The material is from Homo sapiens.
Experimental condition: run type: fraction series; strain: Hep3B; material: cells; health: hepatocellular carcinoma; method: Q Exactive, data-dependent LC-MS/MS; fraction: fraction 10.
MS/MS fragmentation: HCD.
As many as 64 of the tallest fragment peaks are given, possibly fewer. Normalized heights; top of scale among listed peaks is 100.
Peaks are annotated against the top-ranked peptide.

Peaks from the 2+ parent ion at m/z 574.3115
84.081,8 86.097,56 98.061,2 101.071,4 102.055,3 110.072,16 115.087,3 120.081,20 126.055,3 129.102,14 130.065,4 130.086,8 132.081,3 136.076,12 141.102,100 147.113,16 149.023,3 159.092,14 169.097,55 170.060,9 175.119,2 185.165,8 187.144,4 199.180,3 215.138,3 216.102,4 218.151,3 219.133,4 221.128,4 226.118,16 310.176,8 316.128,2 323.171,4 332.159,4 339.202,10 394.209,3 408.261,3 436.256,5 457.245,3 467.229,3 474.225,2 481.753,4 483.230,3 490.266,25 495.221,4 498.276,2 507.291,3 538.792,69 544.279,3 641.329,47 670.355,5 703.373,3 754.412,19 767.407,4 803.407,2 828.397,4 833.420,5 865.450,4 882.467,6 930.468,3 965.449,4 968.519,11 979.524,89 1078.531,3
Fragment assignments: imm(K-NH3) 84.08, imm(L/I) 86.10, imm(Q) 101.07, imm(F) 120.08, y1-H2O 129.10, y1-NH3 130.09, imm(Y) 136.08, a2 141.10, y1 147.11, b2 169.10, int(PQ) 226.12, y2 310.18, int(PPQ) 323.17, int(PSF) 332.16, int(PQL) 339.20, b4 394.21, int(PPQL) 436.26, y3 457.25, y8-NH3²⁺ 481.75, y8²⁺ 490.27, int(PSFY) 495.22, b5 507.29, y9²⁺ 538.79, y4 544.28, y5 641.33, int(PQLPSF) 670.36, y6 754.41, y7-NH3 865.45, y7 882.47, y8 979.52
Proposed sequence: APPQLPSFYK - high, 99%
PTMs: none; Molecular formula: C56H82N12O14; Precursor mass error: +1.0 ppm; Matched intensity: 81%; Source protein: ATP-dependent RNA helicase DDX42 (DDX42, Q86XP3); Protein positions: 52-61; Organism: Homo sapiens; Residues whose order the peaks leave open: none